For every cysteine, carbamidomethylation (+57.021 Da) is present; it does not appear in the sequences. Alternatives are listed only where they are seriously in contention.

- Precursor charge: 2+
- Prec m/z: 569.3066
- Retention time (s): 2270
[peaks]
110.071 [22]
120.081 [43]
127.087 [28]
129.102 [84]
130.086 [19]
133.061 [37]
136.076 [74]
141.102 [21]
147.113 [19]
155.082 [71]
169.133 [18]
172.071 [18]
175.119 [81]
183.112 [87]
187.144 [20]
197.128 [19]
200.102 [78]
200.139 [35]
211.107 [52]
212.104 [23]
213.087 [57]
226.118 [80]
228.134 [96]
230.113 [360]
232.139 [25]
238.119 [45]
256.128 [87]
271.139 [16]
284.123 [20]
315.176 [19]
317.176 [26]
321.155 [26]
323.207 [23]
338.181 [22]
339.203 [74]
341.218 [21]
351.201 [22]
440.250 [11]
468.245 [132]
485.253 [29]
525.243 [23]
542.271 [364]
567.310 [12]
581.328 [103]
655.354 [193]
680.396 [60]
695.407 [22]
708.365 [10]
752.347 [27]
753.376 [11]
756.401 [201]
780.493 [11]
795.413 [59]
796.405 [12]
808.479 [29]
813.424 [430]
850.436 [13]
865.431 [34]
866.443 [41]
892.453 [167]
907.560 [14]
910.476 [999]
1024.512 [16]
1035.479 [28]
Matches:
1) INPGTIGFYR [99%]
Formula: C53H80N14O14
Error: +0.7 ppm
Explained intensity: 61%
Backbone bonds with an ion: 9 of 9
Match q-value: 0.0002
Source protein: Aminopeptidase (410769, A0A7M7R8B2)
Position in protein: 536-545
Species: Apis mellifera
Order taken from the database: none
Marked peaks: 175.119 y1 | 338.181 y2 | 485.253 y3 | 542.271 y4 | 655.354 y5 | 756.401 y6 | 813.424 y7 | 910.476 y8 | 1024.512 y9 | 228.134 b2 | 321.155 y2-NH3 | 525.243 y4-NH3 | 795.413 y7-H2O | 796.405 y7-NH3 | 211.107 b2-NH3 | 200.139 a2 | 127.087 internal-PG-CO | 155.082 internal-PG | 212.104 internal-NP | 238.119 internal-PGT-H2O | 256.128 internal-PGT | 120.081 Imm-F | 136.076 Imm-Y

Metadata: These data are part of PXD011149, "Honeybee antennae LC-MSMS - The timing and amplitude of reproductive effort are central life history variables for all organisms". Sample organism: Apis mellifera. Enzyme: trypsin. Analysis was carried out on Q Exactive.